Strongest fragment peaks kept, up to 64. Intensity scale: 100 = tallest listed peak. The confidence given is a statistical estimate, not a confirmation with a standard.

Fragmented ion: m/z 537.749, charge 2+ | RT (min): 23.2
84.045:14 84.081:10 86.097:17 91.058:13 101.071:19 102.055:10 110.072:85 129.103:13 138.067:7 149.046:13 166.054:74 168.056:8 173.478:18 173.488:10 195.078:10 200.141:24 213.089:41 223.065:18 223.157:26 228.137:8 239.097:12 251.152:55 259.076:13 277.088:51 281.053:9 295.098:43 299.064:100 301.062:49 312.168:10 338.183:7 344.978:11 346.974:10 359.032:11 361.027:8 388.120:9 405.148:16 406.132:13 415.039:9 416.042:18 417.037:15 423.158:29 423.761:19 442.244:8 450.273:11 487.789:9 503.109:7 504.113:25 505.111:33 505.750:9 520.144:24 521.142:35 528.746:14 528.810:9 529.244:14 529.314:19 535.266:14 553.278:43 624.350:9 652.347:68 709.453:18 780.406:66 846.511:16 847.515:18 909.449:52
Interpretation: HLSSQVQEM(+15.99) [secure]
Modifications: oxidation on M9 | Chemical formula: C43H71N13O17S | Species: Homo sapiens | Observed mass: 1073.483 Da
Ions assigned: [(84.045, "E-H2O immonium"), (86.097, "L/I immonium"), (101.071, "Q immonium"), (102.055, "E immonium"), (110.072, "H immonium"), (166.054, "y1"), (200.141, "internal QV-CO"), (223.157, "a2"), (228.137, "internal QV"), (251.152, "b2"), (277.088, "y2-H2O"), (295.098, "y2"), (338.183, "b3"), (405.148, "y3-H2O"), (406.132, "y3-NH3"), (423.158, "y3"), (505.750, "precursor-CH4SO^2+"), (528.746, "precursor-H2O^2+"), (529.244, "precursor-NH3^2+"), (535.266, "b5-H2O"), (553.278, "b5"), (624.350, "a6"), (652.347, "b6"), (780.406, "b7"), (909.449, "b8")]

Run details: Sample: Homo sapiens. Sample conditions: run type: fraction series; strain: SK-N-MC expressing HLA-A*02:01; material: cells; health: Ewing sarcoma; treatment: interferon gamma; dose: 100 IU/mL; time: 24 h; extract: HLA class I peptides (bb7.2 immunoprecipitation); fraction: 2. The spectra come from peptides that were not subjected to protease digestion. Which instrument and fragmentation? Orbitrap Fusion and HCD.